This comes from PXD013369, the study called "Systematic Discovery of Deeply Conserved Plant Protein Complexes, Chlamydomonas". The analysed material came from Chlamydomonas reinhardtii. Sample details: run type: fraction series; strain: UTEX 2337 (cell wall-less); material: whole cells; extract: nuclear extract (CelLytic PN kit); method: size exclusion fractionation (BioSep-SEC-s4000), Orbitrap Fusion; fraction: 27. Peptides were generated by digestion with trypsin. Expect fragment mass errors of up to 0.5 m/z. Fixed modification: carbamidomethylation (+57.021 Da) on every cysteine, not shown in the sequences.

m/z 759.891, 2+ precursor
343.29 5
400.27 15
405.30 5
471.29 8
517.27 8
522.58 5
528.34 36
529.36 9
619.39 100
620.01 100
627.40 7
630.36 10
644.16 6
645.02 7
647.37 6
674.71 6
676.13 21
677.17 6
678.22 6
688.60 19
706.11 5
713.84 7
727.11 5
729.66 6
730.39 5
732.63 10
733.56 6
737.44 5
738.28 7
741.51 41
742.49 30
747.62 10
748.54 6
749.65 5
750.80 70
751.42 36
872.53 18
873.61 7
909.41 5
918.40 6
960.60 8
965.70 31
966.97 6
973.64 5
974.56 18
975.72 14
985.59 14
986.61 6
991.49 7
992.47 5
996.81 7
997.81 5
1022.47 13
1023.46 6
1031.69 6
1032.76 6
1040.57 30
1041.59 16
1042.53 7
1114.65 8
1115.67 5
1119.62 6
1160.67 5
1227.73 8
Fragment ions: {"y3": 343.29, "y4": 400.27, "b3": 405.30, "y5": 471.29, "b4-NH3": 517.27, "y6": 528.34, "y6 iso1": 529.36, "a5": 619.39, "y7": 627.40, "b5-NH3": 630.36, "b5": 647.37, "y8": 741.51, "precursor-H2O^2": 750.80, "y9": 872.53, "y9 iso1": 873.61, "b8-NH3": 974.56, "b8-NH3 iso1": 975.72, "y10": 985.59, "y10 iso1": 986.61, "b8": 991.49, "y11": 1114.65, "y11 iso1": 1115.67, "b10": 1119.62, "y12": 1227.73}
Leading candidate: QYLELMNVGAGPAR
Estimated probability: 99%
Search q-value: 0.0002 | Observed mass: 1517.767 Da